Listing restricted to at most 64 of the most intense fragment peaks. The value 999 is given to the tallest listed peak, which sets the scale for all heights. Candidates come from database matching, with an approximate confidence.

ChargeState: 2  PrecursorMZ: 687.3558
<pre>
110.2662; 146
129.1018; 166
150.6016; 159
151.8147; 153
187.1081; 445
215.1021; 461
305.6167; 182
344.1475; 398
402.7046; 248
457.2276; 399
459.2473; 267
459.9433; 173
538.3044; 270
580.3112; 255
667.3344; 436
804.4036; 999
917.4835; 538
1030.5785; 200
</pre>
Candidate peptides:
1) DVELLHEYSLR | secure, 99%
Mods: none | Intensity explained: 83% | Bond coverage: 6 of 10 | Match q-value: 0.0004 | From protein: Trimethylamine methyltransferase (CPZ25_013865, A0A4P9C9U6) | Protein's organism: Eubacterium maltosivorans | Residues whose order the peaks leave open: D1-V2, Y8-R11
Fragment matches:
m/z 187.1081: a_2
m/z 215.1021: b_2
m/z 344.1475: b_3
m/z 402.7046: y_6²⁺
m/z 457.2276: b_4
m/z 459.2473: y_7²⁺
m/z 538.3044: y_4
m/z 580.3112: y_9²⁺
m/z 667.3344: y_5
m/z 804.4036: y_6
m/z 917.4835: y_7
m/z 1030.5785: y_8

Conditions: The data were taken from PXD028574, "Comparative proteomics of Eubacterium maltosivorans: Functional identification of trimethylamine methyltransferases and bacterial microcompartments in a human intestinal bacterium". The sample was taken from Eubacterium maltosivorans. Sample conditions: material: cells; medium: basal medium with 2.5 g/L peptone and 2.5 g/L yeast extract; treatment: betaine; dose: 20 mM; time: late exponential phase. Peptides were generated by digestion with trypsin. The measurements used Orbitrap Exploris 480 as the mass spectrometer and HCD for fragmentation.